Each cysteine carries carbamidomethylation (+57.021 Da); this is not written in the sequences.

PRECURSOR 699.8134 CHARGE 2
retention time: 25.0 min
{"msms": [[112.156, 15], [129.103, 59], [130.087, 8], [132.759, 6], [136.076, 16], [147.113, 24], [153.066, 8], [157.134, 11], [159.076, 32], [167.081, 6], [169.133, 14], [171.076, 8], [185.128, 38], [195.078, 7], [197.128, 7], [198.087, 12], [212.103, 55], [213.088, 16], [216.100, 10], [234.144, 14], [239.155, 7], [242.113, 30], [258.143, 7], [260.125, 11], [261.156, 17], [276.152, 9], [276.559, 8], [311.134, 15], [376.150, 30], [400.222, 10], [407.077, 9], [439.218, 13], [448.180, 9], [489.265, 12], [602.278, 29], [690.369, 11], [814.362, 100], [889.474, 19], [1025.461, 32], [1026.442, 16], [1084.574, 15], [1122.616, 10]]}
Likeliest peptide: TGTNPNPDYYEK
Estimated probability: 0.99
Elemental formula: C61H87N15O23
Precursor error: +1.7 ppm
Share of listed intensity explained: 51%
Backbone bonds with an ion: 8 of 11
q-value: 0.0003
Protein: Protein translocase subunit SecA (secA, S6A909)
Protein positions: 534-545
Peak assignments:
129.103  y1-H2O
130.087  y1-NH3
136.076  imm Y
147.113  y1
159.076  b2
242.113  b3-H2O
258.143  y2-H2O
260.125  b3
276.152  y2
376.150  internal PDY
439.218  y3
602.278  y4
814.362  y6
1025.461  y8

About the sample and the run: Conditions of this sample: organism: Treponema pedis; material: cell pellet. The proteins had been digested by trypsin. Instrument used: Q Exactive.